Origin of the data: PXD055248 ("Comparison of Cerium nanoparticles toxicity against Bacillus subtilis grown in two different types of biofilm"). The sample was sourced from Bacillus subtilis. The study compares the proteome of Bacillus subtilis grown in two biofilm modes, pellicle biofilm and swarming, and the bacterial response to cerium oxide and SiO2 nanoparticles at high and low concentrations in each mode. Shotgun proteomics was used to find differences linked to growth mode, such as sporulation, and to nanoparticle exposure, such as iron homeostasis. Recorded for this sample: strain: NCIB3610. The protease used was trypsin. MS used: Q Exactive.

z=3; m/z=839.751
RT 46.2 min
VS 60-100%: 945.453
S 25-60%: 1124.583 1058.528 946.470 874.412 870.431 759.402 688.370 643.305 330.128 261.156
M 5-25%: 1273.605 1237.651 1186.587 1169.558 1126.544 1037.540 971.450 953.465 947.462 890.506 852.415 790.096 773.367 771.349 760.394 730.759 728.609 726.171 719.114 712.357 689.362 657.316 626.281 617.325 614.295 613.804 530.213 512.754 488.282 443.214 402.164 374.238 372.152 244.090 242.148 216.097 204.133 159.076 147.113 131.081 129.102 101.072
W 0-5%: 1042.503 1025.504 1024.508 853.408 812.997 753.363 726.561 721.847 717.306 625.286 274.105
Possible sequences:
#1 SADQQLQVTATTSQIADAAENIGGK, confident
Explained intensity: 65%; Backbone bonds with an ion: 20 of 24; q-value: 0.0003; Taxon: Bacillus subtilis; Residues the ladder does not order: S1-A2, T9-A10, T11-S13
Labelled peaks:
147.113 → y1+ +K
204.133 → y2+ +G
261.156 → y3+ +G
131.081 → y3++
374.238 → y4+ +I
488.282 → y5+ +N
617.325 → y6+ +E
688.370 → y7+ +A
759.402 → y8+ +A
874.412 → y9+ +D
945.453 → y10+ +A
1058.528 → y11+ +I
1186.587 → y12+ +Q
159.076 → b2+ +SA
274.105 → b3+ +D
402.164 → b4+ +Q
530.213 → b5+ +Q
643.305 → b6+ +L
771.349 → b7+ +Q
870.431 → b8+ +V
1042.503 → b10+ +TA
129.102 → y1-H2O+
1169.558 → y12-NH3+
625.286 → b6-H2O+
626.281 → b6-NH3+
753.363 → b7-H2O+
852.415 → b8-H2O+
853.408 → b8-NH3+
953.465 → b9-H2O+
1024.508 → b10-H2O+
1025.504 → b10-NH3+
1126.544 → b11-NH3+
216.097 → internal-SQ
242.148 → internal-QL
244.090 → internal-DQ
372.152 → internal-DQQ
101.072 → Q immonium